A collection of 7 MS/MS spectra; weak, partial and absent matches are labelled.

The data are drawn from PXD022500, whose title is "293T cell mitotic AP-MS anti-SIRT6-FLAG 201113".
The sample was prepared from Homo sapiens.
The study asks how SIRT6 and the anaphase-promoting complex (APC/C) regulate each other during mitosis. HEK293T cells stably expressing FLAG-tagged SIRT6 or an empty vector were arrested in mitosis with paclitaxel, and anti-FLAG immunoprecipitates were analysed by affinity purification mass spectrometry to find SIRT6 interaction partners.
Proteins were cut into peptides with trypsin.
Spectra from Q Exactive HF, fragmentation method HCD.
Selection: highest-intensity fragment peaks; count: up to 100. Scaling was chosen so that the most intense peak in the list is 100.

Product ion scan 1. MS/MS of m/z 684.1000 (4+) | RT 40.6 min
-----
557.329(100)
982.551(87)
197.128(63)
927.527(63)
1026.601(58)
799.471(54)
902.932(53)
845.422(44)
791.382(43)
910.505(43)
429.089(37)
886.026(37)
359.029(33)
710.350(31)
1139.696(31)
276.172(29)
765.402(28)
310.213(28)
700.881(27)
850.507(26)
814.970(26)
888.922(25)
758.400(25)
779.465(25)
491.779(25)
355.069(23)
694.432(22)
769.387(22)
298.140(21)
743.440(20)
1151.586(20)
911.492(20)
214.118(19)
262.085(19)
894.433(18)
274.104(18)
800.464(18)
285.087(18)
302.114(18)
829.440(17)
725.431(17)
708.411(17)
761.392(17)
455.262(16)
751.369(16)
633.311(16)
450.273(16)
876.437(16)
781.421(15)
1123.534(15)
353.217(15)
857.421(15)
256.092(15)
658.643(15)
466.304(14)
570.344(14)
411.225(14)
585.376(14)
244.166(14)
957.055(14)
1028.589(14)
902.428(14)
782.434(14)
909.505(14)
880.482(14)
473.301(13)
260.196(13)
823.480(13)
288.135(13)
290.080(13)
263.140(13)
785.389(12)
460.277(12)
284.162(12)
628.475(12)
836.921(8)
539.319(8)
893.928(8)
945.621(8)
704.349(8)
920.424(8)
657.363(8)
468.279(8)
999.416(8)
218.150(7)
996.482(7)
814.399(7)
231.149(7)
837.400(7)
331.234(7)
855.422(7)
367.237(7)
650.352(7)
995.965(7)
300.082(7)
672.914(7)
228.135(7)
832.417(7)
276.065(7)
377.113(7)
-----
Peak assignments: no ion series assigned
Hits: none found

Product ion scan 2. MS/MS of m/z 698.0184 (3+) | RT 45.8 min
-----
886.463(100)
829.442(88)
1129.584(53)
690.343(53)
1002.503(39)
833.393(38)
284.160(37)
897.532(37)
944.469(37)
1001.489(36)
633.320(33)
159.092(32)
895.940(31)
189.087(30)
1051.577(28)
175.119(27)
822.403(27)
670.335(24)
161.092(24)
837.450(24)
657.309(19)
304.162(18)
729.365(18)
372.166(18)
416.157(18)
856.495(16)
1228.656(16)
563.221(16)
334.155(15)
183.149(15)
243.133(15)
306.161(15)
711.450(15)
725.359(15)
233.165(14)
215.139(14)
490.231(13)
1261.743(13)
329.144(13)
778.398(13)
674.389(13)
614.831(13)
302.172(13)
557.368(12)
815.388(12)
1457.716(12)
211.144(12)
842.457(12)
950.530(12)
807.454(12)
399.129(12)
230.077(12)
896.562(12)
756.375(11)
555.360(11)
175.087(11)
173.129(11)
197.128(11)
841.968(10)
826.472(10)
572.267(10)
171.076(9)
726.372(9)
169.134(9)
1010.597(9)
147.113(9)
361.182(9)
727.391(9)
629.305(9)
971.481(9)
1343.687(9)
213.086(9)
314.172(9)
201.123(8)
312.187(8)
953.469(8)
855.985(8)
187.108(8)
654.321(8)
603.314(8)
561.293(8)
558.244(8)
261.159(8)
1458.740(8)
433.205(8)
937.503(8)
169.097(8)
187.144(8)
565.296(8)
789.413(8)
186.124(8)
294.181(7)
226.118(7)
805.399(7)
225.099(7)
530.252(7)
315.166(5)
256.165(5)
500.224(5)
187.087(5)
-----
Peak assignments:
* 175.119 = y1
* 304.162 = y2
* 490.231 = y3
* 603.314 = y4
* 690.343 = y5
* 789.413 = y6
* 886.463 = y7
* 1001.489 = y8
* 1129.584 = y9
* 565.296 = y9++
* 1228.656 = y10
* 614.831 = y10++
* 1343.687 = y11
* 1457.716 = y12
* 729.365 = y12++
* 822.403 = y13++
* 895.940 = y14++
* 189.087 = b2
* 302.172 = b3
* 171.076 = b2-H2O
* 284.160 = b3-H2O
* 161.092 = a2
* 329.144 = int. NDV
* 416.157 = int. WND
* 563.221 = int. FWND
* 159.092 = Imm-W
Hits:
1) TSIFWNDVKDPVSIE[Carbamidomethyl]ER (about even, 50%)
2) TSIFWNDVKDPVSIEE[Carbamidomethyl]R (less likely, 25%)
The site of the modification is ambiguous.

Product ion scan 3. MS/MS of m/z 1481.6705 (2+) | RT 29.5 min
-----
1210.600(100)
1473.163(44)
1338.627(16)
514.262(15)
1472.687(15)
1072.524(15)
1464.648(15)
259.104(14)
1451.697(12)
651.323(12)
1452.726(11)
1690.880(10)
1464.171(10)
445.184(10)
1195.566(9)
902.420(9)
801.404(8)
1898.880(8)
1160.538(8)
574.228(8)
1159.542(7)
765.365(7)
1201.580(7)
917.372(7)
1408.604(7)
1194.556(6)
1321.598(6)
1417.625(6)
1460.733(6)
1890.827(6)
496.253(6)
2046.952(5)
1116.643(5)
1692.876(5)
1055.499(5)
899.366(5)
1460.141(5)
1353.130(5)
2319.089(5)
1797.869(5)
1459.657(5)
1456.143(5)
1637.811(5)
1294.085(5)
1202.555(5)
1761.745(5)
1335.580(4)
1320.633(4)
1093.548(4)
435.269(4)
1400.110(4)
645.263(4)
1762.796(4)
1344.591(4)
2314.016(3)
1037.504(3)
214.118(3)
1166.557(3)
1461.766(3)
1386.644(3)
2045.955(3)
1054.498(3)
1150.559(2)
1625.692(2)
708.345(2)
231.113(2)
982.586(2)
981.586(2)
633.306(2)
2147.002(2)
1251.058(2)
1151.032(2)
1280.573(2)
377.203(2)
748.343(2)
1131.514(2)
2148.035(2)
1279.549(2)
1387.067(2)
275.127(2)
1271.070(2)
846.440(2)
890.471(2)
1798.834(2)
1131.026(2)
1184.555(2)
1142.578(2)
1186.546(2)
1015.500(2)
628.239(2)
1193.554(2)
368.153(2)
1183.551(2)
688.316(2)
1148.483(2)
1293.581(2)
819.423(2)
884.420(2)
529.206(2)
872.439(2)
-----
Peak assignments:
* 377.203 = y3
* 514.262 = y4
* 651.323 = y5
* 765.365 = y6
* 902.420 = y7
* 1015.500 = y8
* 1072.524 = y9
* 1201.580 = y10
* 1338.627 = y11
* 1451.697 = y12
* 1637.811 = y14
* 819.423 = y14++
* 1797.869 = y15
* 1898.880 = y16
* 2045.955 = y17
* 2147.002 = y18
* 1131.026 = y19++
* 1159.542 = y20++
* 259.104 = b2
* 445.184 = b3
* 574.228 = b4
* 645.263 = b5
* 917.372 = b8
* 1761.745 = b15
* 1890.827 = b16
* 1293.581 = b22++
* 1408.604 = b24++
* 496.253 = y4-H2O
* 633.306 = y5-H2O
* 748.343 = y6-NH3
* 884.420 = y7-H2O
* 1054.498 = y9-H2O
* 1055.499 = y9-NH3
* 1183.551 = y10-H2O
* 1184.555 = y10-NH3
* 1320.633 = y11-H2O
* 1321.598 = y11-NH3
* 1151.032 = y20-NH3++
* 1186.546 = y21-NH3++
* 1251.058 = y22-NH3++
* 628.239 = b5-NH3
* 899.366 = b8-H2O
* 1148.483 = b10-NH3
* 1335.580 = b23-NH3++
* 1400.110 = b24-NH3++
* 231.113 = a2
* 1472.687 = parent-H2O++
* 1473.163 = parent-NH3++
* 275.127 = int. HH
* 368.153 = int. HTE
* 1294.085 = b22++ 13C
* 2046.952 = y17 13C
Hits:
1) [Carbamidomethyl]-SNWEAGNTFTC[Carbamidomethyl]SVLHEGLHNHHTEK (more likely than not, 65%)

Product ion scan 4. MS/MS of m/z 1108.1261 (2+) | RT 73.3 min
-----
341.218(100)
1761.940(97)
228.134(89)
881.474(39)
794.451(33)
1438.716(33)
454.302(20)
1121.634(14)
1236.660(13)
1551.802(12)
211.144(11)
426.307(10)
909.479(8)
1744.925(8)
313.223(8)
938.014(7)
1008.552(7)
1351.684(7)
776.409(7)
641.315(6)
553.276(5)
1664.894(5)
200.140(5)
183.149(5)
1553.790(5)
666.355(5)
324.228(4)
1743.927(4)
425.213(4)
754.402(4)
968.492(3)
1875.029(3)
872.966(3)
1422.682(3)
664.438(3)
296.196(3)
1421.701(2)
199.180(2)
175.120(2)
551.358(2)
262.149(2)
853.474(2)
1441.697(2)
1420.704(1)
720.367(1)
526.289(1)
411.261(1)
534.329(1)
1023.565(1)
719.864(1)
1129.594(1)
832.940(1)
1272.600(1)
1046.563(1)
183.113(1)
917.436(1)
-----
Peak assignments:
* 175.120 = y1
* 262.149 = y2
* 425.213 = y3
* 553.276 = y4
* 666.355 = y5
* 794.451 = y6
* 909.479 = y7
* 1008.552 = y8
* 1121.634 = y9
* 1236.660 = y10
* 1351.684 = y11
* 1438.716 = y12
* 719.864 = y12++
* 1551.802 = y13
* 776.409 = y13++
* 1664.894 = y14
* 832.940 = y14++
* 1761.940 = y15
* 881.474 = y15++
* 1875.029 = y16
* 938.014 = y16++
* 228.134 = b2
* 341.218 = b3
* 454.302 = b4
* 551.358 = b5
* 664.438 = b6
* 1420.704 = y12-H2O
* 1421.701 = y12-NH3
* 1743.927 = y15-H2O
* 1744.925 = y15-NH3
* 872.966 = y15-NH3++
* 200.140 = a2
* 313.223 = a3
* 426.307 = a4
* 183.149 = int. IP-CO
* 211.144 = int. IP
* 324.228 = int. LIP
* 411.261 = int. PLIS
* 526.289 = int. PLISD
* 641.315 = int. PLISDD
* 720.367 = y12++ 13C
Hits:
1) [Carbamidomethyl]-LGLIPLISDDIVDKLQYSR (more likely than not, 75%)

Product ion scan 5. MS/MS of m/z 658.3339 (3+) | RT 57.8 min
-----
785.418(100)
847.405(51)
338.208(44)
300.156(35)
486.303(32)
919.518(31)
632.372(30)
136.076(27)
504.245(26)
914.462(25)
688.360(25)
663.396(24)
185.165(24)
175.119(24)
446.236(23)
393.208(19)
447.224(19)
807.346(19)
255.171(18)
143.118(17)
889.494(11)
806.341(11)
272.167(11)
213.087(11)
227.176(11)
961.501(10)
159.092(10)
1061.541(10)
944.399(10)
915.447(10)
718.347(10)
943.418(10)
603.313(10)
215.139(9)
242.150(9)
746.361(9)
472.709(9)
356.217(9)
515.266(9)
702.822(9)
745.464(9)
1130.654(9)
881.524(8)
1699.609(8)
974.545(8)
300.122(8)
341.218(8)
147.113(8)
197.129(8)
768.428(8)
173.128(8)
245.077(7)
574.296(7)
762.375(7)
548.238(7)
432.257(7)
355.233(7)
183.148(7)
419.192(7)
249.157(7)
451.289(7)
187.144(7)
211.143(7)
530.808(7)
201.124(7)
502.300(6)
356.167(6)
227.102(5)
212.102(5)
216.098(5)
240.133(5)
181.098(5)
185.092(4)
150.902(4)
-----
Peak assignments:
* 175.119 = y1
* 272.167 = y2
* 486.303 = y4
* 688.360 = y6
* 785.418 = y7
* 393.208 = y7++
* 914.462 = y8
* 300.156 = b2
* 447.224 = b3
* 504.245 = b4
* 603.313 = b5
* 718.347 = b6
* 143.118 = a1
* 419.192 = int. FGVD
Hits:
1) [Carbamidomethyl]-IEFGVDEVIEPSDTLPR (more likely than not, 70%)

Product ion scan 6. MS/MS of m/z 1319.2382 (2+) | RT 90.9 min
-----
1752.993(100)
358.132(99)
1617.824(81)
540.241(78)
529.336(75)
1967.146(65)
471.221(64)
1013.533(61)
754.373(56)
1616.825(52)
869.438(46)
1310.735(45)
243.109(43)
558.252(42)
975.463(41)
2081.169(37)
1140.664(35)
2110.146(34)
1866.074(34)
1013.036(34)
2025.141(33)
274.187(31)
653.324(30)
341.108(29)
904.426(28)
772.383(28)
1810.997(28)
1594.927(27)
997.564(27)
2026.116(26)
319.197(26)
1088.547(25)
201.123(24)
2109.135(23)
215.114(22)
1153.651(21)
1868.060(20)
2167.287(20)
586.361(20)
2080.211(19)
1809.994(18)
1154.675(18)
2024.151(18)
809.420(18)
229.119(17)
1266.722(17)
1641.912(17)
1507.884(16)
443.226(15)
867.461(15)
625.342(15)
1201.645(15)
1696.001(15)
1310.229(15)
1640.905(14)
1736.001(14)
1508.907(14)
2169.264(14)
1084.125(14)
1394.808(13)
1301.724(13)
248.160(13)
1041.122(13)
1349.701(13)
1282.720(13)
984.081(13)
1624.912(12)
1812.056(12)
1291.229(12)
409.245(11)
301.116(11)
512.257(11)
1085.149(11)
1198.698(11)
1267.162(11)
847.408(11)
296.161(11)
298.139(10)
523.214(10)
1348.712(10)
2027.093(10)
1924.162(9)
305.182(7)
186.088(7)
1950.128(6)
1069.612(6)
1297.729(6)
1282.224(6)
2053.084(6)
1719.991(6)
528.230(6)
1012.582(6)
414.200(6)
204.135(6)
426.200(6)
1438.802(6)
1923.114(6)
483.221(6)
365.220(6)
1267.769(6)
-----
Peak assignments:
* 248.160 = y2
* 319.197 = y3
* 529.336 = y5
* 997.564 = y10
* 1153.651 = y11
* 1394.808 = y13
* 1507.884 = y14
* 1594.927 = y15
* 1696.001 = y16
* 1752.993 = y17
* 1866.074 = y18
* 1967.146 = y19
* 984.081 = y19++
* 2080.211 = y20
* 1084.125 = y21++
* 1140.664 = y22++
* 243.109 = b2
* 358.132 = b3
* 471.221 = b4
* 558.252 = b5
* 772.383 = b7
* 1640.905 = b15
* 2109.135 = b20
* 1950.128 = y19-NH3
* 341.108 = b3-NH3
* 540.241 = b5-H2O
* 653.324 = b6-H2O
* 754.373 = b7-H2O
* 867.461 = b8-H2O
* 215.114 = a2
* 443.226 = a4
* 1310.229 = parent-H2O++
* 1310.735 = parent-NH3++
* 201.123 = int. LS
* 229.119 = int. DL
* 1641.912 = b15 13C
* 2110.146 = b20 13C
Hits:
1) [Carbamidomethyl]-NADLSITLGTSLQIRPSGNLPLATK (more likely than not, 75%)

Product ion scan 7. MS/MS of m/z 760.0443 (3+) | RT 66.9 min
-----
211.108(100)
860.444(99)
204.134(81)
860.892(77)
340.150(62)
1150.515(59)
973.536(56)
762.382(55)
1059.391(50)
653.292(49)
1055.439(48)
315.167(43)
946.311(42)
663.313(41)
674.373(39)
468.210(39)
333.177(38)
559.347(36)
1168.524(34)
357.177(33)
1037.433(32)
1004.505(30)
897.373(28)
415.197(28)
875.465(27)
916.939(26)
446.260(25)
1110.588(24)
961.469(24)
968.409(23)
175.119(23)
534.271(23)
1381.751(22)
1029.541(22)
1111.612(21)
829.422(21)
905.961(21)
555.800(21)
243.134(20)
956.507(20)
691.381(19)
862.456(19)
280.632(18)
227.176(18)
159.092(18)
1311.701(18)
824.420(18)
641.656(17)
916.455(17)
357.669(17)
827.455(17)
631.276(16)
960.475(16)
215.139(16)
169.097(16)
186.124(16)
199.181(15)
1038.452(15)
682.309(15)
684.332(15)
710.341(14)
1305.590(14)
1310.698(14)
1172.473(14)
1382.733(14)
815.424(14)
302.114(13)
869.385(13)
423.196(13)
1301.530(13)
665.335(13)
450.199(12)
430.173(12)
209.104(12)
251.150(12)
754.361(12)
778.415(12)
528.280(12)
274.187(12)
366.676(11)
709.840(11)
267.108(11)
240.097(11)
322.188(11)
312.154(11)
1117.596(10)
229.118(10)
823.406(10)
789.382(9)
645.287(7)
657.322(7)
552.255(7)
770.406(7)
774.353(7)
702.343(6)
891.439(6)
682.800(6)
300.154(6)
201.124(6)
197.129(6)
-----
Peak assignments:
* 204.134 = y2
* 333.177 = y3
* 446.260 = y4
* 559.347 = y5
* 674.373 = y6
* 860.444 = y7
* 973.536 = y8
* 1110.588 = y9
* 555.800 = y9++
* 1310.698 = y11
* 1381.751 = y12
* 691.381 = y12++
* 824.420 = y14++
* 905.961 = y15++
* 211.108 = b2
* 340.150 = b3
* 468.210 = b4
* 631.276 = b5
* 897.373 = b7
* 968.409 = b8
* 1055.439 = b9
* 1168.524 = b10
* 1305.590 = b11
* 653.292 = b11++
* 709.840 = b12++
* 916.939 = b15++
* 186.124 = y2-H2O
* 315.167 = y3-H2O
* 956.507 = y8-NH3
* 815.424 = y14-H2O++
* 961.469 = y16-NH3++
* 450.199 = b4-H2O
* 1037.433 = b9-H2O
* 1150.515 = b10-H2O
* 312.154 = a3
* 869.385 = a7
* 754.361 = parent-NH3+++
* 199.181 = int. LL-CO
* 201.124 = int. SI
* 209.104 = int. HA
* 215.139 = int. LE-CO
* 227.176 = int. LL
* 229.118 = int. DL
* 243.134 = int. LE
* 251.150 = int. IH
* 267.108 = int. EH
* 300.154 = int. LEG
* 302.114 = int. WD
* 415.197 = int. LWD
* 430.173 = int. YEH
* 528.280 = int. LWDL
* 552.255 = int. HLWD
* 159.092 = Imm-W
* 710.341 = b12++ 13C
* 1311.701 = y11 13C
Hits:
1) LN[Ammonia-loss]EQYEHASIHLWDLLEGK (about even, 55%)
2) LNEQ[Ammonia-loss]YEHASIHLWDLLEGK (less likely, 20%)
The site of the modification is ambiguous.